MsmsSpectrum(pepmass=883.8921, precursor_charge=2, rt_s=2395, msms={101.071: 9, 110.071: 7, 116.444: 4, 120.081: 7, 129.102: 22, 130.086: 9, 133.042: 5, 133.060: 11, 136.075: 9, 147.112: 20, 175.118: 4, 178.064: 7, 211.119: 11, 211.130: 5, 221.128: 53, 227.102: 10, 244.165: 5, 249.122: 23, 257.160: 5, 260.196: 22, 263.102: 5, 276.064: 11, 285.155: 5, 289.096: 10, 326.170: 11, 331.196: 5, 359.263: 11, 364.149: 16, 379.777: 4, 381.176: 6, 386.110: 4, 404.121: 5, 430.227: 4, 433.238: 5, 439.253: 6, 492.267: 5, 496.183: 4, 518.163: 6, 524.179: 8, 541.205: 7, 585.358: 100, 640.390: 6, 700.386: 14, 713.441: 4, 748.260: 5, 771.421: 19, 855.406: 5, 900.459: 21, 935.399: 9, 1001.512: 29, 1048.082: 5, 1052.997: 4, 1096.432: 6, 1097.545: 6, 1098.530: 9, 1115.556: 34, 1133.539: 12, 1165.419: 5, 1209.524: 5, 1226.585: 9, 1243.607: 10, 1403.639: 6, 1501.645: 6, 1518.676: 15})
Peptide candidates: unknown
Measured neutral mass: 1765.770 Da

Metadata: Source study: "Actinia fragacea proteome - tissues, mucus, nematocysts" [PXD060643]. The sample comes from Actinia fragacea. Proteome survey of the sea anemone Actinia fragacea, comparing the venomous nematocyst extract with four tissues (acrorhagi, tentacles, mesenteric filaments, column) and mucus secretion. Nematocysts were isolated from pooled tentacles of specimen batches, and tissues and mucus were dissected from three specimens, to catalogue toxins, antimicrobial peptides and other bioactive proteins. Digestion enzyme: trypsin. The data come from Q Exactive HF.